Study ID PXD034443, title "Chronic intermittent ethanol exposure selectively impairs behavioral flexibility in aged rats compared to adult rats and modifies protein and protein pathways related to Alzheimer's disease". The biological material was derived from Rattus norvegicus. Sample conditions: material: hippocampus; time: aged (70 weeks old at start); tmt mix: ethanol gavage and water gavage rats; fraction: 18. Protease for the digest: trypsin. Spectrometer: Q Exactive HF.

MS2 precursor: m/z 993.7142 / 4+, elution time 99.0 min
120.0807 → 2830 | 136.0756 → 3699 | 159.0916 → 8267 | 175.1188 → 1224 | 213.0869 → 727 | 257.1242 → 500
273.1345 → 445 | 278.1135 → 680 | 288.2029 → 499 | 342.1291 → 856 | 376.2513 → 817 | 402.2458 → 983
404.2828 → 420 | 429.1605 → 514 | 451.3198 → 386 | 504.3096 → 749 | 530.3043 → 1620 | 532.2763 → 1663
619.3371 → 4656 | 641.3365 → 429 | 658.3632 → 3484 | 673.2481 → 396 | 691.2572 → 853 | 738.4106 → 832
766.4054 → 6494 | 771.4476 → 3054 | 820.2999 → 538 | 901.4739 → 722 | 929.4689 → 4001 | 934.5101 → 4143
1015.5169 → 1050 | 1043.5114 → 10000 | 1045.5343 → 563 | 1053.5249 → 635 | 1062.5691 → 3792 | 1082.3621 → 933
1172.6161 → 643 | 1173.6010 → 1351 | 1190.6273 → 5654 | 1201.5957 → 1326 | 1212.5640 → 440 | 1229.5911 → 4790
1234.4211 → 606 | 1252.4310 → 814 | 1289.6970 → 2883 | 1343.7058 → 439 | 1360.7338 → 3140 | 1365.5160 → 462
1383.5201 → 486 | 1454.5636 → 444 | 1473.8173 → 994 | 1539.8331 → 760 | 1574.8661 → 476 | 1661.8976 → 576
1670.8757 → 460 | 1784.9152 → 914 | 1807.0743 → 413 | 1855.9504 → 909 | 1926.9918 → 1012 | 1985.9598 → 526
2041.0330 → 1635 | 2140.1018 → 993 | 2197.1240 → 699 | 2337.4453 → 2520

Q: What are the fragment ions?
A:
120.0807 → imm(F)
136.0756 → imm(Y)
159.0916 → imm(W)
175.1188 → y(1)
213.0869 → int(PD)
257.1242 → int(QQ)
278.1135 → int(YN)
288.2029 → y(2)
342.1291 → int(PDE)
376.2513 → b(1)
402.2458 → y(3)
429.1605 → int(PDES)
504.3096 → b(2)
530.3043 → y(4)
619.3371 → b(3)
641.3365 → y(5)-NH3
658.3632 → y(5)
691.2572 → int(PDESFD)
738.4106 → a(4)
766.4054 → b(4)
771.4476 → y(6)
901.4739 → a(5)
929.4689 → b(5)
934.5101 → y(7)
1015.5169 → a(6)
1043.5114 → b(6)
1045.5343 → y(8)-NH3
1062.5691 → y(8)
1173.6010 → y(9)-NH3
1190.6273 → y(9)
1201.5957 → a(7)
1212.5640 → b(7)-NH3
1229.5911 → b(7)
1289.6970 → y(10)
1343.7058 → y(11)-NH3
1360.7338 → y(11)
1473.8173 → y(12)
1574.8661 → y(13)
1661.8976 → y(14)

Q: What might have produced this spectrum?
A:
- (tmtpro)-AQDFYNWPDESFDEM(ox)DSTLAVQQYIQQNIR	very strong

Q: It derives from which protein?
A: MOB-like protein phocein (Mob4, Q9QYW3), residues 19 to 48.

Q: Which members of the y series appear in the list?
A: y1, y2, y3, y4, y5, y6, y7, y8, y9, y10, y11, y12, y13 and y14.

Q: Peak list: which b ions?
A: b1, b2, b3, b4, b5, b6 and b7.